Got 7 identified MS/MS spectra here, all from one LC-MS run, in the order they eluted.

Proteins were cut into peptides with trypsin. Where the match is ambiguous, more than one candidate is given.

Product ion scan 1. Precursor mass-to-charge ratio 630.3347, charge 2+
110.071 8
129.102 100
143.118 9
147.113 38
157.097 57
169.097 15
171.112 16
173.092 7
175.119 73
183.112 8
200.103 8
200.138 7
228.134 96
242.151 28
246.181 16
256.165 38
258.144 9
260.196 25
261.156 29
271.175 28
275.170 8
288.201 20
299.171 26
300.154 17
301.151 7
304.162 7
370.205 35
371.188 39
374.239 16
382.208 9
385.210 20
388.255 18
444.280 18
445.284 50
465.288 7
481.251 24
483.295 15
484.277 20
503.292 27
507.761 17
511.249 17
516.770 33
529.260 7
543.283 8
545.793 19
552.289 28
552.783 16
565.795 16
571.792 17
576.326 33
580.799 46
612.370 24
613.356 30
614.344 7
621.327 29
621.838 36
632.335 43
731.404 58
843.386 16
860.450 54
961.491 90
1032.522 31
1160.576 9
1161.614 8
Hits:
1) VGAATEVEAKER (0.99)
Fragment annotation: 129.102 [a2] | 228.134 [b3] | 961.491 [y8] | 175.119 [y1] | 731.404 [y6] | 157.097 [b2] | 860.450 [y7] | 580.799 [y11++] | 632.335 [y5] | 516.770 [y9++] | 1032.522 [y9] | 621.327 [p-H2O++] | 552.289 [y10++] | 271.175 [a4] | 503.292 [y4] | 299.171 [b4] | 481.251 [y8++] | 571.792 [y11-H2O++] | 511.249 [b6-H2O] | 507.761 [y9-H2O++] | 300.154 [internal VEA] | 382.208 [b5-H2O] | 258.144 [internal KE] | 543.283 [b11++] | 200.103 [internal GAA] | 173.092 [internal AT] | 301.151 [internal GAAT] | 529.260 [b6] | 200.138 [a3] | 304.162 [y2]

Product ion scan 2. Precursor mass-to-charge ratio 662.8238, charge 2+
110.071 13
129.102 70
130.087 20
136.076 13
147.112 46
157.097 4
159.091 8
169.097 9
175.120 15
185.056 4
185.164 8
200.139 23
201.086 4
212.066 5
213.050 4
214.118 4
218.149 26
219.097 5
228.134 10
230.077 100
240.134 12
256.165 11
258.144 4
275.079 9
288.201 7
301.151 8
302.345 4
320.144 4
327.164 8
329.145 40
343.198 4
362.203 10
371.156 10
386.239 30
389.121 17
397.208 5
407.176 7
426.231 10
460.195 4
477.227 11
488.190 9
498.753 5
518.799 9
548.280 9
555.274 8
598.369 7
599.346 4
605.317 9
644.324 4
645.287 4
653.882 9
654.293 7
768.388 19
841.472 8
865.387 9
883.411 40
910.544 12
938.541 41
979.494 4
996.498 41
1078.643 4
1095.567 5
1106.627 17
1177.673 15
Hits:
1) DNVIDYKDTNK (0.99)
Fragment annotation: 230.077 [b2] | 129.102 [y1-H2O] | 147.112 [y1] | 996.498 [y8] | 883.411 [y7] | 329.145 [b3] | 130.087 [y1-NH3] | 768.388 [y6] | 136.076 [Imm-Y] | 477.227 [y4] | 362.203 [y3] | 301.151 [a3] | 1095.567 [y9] | 498.753 [y8++] | 212.066 [b2-H2O] | 214.118 [internal NV] | 213.050 [b2-NH3]

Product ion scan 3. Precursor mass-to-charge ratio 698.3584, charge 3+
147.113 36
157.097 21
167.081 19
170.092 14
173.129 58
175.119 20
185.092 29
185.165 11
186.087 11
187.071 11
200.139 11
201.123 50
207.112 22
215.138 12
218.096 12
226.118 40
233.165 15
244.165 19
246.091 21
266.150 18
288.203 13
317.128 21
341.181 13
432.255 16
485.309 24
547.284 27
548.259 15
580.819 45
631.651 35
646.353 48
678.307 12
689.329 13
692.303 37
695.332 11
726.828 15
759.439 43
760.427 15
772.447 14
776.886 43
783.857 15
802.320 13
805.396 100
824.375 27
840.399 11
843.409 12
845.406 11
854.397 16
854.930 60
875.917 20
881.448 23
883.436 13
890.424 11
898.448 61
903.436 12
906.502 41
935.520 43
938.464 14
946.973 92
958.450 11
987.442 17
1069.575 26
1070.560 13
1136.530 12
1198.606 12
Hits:
1) VTPSVGPEQEYFIVDREK (0.99)
Fragment annotation: 805.396 [y13++] | 946.973 [y16++] | 898.448 [y15++] | 854.930 [y14++] | 173.129 [a2] | 201.123 [b2] | 646.353 [y5] | 759.439 [y6] | 776.886 [y12++] | 906.502 [y7] | 147.113 [y1] | 631.651 [y16+++] | 185.092 [internal PS] | 547.284 [y4] | 1069.575 [y8] | 157.097 [internal VG] | 167.081 [internal PS-H2O] | 432.255 [y3] | 938.464 [y16-NH3++] | 341.181 [internal PSVG] | 1198.606 [y9]

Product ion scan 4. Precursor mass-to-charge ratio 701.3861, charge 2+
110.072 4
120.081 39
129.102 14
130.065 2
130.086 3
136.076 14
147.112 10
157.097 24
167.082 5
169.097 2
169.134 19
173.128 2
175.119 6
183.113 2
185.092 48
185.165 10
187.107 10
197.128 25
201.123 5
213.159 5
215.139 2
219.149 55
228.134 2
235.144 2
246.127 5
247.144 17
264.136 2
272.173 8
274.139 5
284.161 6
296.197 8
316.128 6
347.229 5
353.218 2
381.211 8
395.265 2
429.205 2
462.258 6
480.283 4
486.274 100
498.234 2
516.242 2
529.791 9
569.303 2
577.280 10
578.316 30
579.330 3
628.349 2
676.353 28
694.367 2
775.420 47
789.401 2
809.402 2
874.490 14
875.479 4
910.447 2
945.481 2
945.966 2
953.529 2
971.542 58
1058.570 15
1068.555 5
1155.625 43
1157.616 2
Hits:
1) FVPSPVVVDDTVK (0.99)
Fragment annotation: 486.274 [y9++] | 971.542 [y9] | 219.149 [a2] | 185.092 [internal PS] | 775.420 [y7] | 1155.625 [y11] | 120.081 [Imm-F] | 578.316 [y11++] | 676.353 [y6] | 197.128 [internal VP] | 157.097 [internal PS-CO] | 169.134 [internal VP-CO] | 247.144 [b2] | 1058.570 [y10] | 874.490 [y8] | 129.102 [y1-H2O] | 147.112 [y1] | 577.280 [y5] | 529.791 [y10++] | 296.197 [internal PVV] | 381.211 [internal VPSP] | 462.258 [y4] | 284.161 [internal VPS] | 201.123 [internal TV] | 167.082 [internal PS-H2O] | 347.229 [y3] | 480.283 [internal PSPVV] | 130.086 [y1-NH3] | 395.265 [internal PVVV] | 173.128 [internal TV-CO] | 953.529 [y9-H2O] | 183.113 [internal TV-H2O]

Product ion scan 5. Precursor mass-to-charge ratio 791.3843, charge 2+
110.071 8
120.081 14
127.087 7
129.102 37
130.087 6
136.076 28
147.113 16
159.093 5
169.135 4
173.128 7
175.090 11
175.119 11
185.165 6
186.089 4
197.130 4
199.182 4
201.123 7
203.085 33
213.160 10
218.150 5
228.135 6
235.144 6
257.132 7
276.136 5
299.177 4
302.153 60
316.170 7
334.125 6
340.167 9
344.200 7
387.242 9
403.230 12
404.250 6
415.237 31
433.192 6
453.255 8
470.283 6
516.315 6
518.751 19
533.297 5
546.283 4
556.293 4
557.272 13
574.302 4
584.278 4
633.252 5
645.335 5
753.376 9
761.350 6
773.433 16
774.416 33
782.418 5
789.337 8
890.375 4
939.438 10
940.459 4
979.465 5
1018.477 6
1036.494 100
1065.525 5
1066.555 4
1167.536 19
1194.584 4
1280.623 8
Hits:
1) AMVLMPGEGYEGVTK (0.99)
Fragment annotation: 1036.494 [y10] | 302.153 [b3] | 129.102 [y1-H2O] | 203.085 [b2] | 415.237 [b4] | 136.076 [Imm-Y] | 518.751 [y10++] | 1167.536 [y11] | 147.113 [y1] | 175.090 [a2] | 213.160 [internal VL] | 939.438 [y9] | 753.376 [y7] | 387.242 [a4] | 1280.623 [y12] | 173.128 [internal VT-CO] | 344.200 [internal MVL] | 201.123 [internal VT] | 185.165 [internal VL-CO] | 404.250 [y4] | 130.087 [y1-NH3] | 1018.477 [y10-H2O] | 533.297 [y5] | 633.252 [internal PGEGYE] | 546.283 [b5]

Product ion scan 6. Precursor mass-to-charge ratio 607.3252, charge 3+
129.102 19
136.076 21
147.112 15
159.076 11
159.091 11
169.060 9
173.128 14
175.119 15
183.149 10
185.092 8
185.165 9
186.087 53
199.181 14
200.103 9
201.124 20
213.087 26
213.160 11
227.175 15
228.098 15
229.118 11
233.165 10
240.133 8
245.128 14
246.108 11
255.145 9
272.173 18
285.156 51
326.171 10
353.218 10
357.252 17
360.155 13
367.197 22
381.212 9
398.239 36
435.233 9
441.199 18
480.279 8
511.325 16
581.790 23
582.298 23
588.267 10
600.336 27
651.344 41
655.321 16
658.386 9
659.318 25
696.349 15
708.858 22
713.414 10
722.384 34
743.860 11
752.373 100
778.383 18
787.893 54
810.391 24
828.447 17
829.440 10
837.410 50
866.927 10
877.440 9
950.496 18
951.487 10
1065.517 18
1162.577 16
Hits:
1) ANVLIFPDLDAGNIGYK (0.99)
Fragment annotation: 186.087 [b2] | 285.156 [b3] | 837.410 [y8] | 651.344 [y6] | 398.239 [b4] | 722.384 [y7] | 581.790 [y11++] | 367.197 [y3] | 136.076 [Imm-Y] | 129.102 [y1-H2O] | 1065.517 [y10] | 950.496 [y9] | 441.199 [internal PDLD] | 655.321 [y12++] | 1162.577 [y11] | 511.325 [b5] | 147.112 [y1] | 360.155 [internal FPD] | 326.171 [y6++] | 658.386 [b6] | 169.060 [b2-NH3] | 381.212 [b4-NH3] | 480.279 [y4]

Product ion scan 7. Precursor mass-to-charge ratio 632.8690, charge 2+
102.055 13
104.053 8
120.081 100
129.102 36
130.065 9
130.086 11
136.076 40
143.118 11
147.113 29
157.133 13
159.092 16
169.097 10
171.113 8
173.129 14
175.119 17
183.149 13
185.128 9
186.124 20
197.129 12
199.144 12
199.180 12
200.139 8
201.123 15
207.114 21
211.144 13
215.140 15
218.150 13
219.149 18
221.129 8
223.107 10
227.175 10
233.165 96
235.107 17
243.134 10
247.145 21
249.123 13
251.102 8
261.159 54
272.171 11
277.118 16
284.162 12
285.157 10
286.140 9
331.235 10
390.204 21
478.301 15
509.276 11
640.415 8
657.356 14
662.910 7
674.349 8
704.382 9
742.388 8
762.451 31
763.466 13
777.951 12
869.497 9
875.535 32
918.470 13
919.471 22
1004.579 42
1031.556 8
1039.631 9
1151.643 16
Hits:
1) IFELGNIFIAK (0.99)
Fragment annotation: 120.081 [Imm-F] | 233.165 [a2] | 261.159 [b2] | 1004.579 [y9] | 129.102 [y1-H2O] | 875.535 [y8] | 762.451 [y7] | 147.113 [y1] | 390.204 [b3] | 1151.643 [y10] | 277.118 [internal FE] | 215.140 [internal EL-CO] | 201.123 [y2-NH3] | 478.301 [y4] | 249.123 [internal FE-CO] | 157.133 [internal IA-CO] | 218.150 [y2] | 102.055 [Imm-E] | 143.118 [internal LG-CO] | 130.086 [y1-NH3] | 285.157 [internal LGN] | 331.235 [y3] | 243.134 [internal EL] | 185.128 [internal IA] | 171.113 [internal LG] | 200.139 [y2-H2O] | 674.349 [b6]